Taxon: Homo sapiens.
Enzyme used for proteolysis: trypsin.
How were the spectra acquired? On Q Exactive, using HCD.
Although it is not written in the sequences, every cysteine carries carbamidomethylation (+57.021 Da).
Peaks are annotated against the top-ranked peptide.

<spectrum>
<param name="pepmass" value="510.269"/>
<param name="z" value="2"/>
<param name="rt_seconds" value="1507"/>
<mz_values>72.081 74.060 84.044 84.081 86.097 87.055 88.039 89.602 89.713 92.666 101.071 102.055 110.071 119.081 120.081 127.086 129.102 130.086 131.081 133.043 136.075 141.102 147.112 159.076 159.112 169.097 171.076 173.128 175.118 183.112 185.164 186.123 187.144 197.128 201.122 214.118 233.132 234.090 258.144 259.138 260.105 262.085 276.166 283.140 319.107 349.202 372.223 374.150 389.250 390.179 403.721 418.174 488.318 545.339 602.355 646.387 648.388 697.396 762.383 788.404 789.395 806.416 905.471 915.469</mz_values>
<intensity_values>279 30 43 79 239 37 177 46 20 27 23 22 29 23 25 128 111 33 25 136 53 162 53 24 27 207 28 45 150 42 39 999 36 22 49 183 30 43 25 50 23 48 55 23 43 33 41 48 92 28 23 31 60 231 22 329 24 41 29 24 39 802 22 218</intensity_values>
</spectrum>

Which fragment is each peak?
72.081 immonium V; 74.060 immonium T; 86.097 immonium L/I; 87.055 a1; 131.081 internal TG-CO; 133.043 immonium C(cam); 159.076 internal TG; 175.118 y1; 186.123 a2; 214.118 b2; 234.090 internal CT-CO; 258.144 internal TGV; 259.138 y2-NH3; 260.105 internal VC; 262.085 internal CT; 276.166 y2; 319.107 internal CTG; 372.223 y3-NH3; 374.150 b3; 389.250 y3; 418.174 internal VCTG; 488.318 y4; 545.339 y5; 646.387 y6; 788.404 y7-H2O; 789.395 y7-NH3; 806.416 y7

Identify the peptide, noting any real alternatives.
1. NVCTGVLTR - 99%

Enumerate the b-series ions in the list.
b2 and b3.

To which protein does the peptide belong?
Azurocidin (AZU1, P20160), residues 184 to 192.

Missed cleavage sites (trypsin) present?
None.

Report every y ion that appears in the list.
y1, y2, y3, y4, y5, y6 and y7.